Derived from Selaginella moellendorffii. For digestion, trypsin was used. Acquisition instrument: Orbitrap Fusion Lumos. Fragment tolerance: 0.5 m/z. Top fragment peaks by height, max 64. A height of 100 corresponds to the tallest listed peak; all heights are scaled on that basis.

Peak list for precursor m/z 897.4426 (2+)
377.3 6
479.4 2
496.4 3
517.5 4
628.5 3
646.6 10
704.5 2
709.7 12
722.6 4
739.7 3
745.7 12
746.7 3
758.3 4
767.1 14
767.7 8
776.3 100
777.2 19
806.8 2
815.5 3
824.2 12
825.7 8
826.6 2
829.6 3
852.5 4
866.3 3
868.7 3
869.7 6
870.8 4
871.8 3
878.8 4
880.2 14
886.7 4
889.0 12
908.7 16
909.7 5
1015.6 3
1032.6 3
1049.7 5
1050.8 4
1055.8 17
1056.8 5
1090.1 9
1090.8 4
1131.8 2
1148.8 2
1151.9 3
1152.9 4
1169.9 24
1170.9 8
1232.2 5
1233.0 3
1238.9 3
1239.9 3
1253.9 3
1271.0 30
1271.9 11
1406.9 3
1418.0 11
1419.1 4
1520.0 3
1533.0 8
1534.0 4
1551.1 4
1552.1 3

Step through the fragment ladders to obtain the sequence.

For precursor m/z 897.4426 and charge 2+: neutral mass 1792.871 Da.

The y series goes from the C-terminus, and its starting value is water plus a proton (19.018):
y? 517.5: +498.5 = a gap of unknown composition
y? 646.6: +129.1 = E
y? 745.7: +99.1 = V
y? 908.7: +163.0 = Y
y? 1055.8: +147.1 = F
y? 1169.9: +114.1 = N
y? 1271.0: +101.1 = T
y? 1418.0: +147.0 = F
y? 1533.0: +115.0 = D
Beyond the last y ion, up to the whole peptide (MH+): 260.9 = possibly F + N, or M(+15.99) + N

The b series is read from the N-terminus and starts from a proton (1.007):
b? 377.3: +376.3 = a gap of unknown composition
b? 886.7: +509.4 = a gap of unknown composition
b? 1049.7: +163.0 = Y
b? 1148.8: +99.1 = V
b? 1406.9: +258.1 = tentatively E + E
Gap from the last b ion to MH+ - H2O: 369.0 = a gap of unknown composition

From b 1406.9, y 517.5 and the neutral mass: 129.5 = E

These singly charged ions give only part of the sequence: (260.9 Da)DFTNFYVEE(369.0 Da).

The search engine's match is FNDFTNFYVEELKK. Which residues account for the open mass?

260.9 = FN (calculated 261.111)
369.0 = LKK (calculated 369.274)
Whole peptide: calculated 1792.867 Da, measured 1792.871.

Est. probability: 99%
Marked peaks: 1271.0 y10 | 1169.9 y9 | 1055.8 y8 | 908.7 y7 | 767.1 y12 2+ | 709.7 y11 2+ | 745.7 y6 | 824.2 y13 2+ | 1271.9 y10 isotope | 1418.0 y11 | 646.6 y5 | 1533.0 y12 | 1170.9 y9 isotope | 377.3 b3 | 869.7 b7-NH3 | 1056.8 y8 isotope | 909.7 y7 isotope | 1049.7 b8 | 1050.8 b8 isotope | 1152.9 y9-NH3 | 1419.1 y11 isotope | 1534.0 y12 isotope | 517.5 y4 | 870.8 b7-NH3 isotope | 722.6 b6-NH3 | 886.7 b7 | 1253.9 y10-NH3 | 1151.9 y9-H2O | 868.7 b7-H2O | 1406.9 b11 | 746.7 y6 isotope | 1032.6 b8-NH3 | 628.5 y5-H2O | 496.4 a4 | 1131.8 b9-NH3 | 1148.8 b9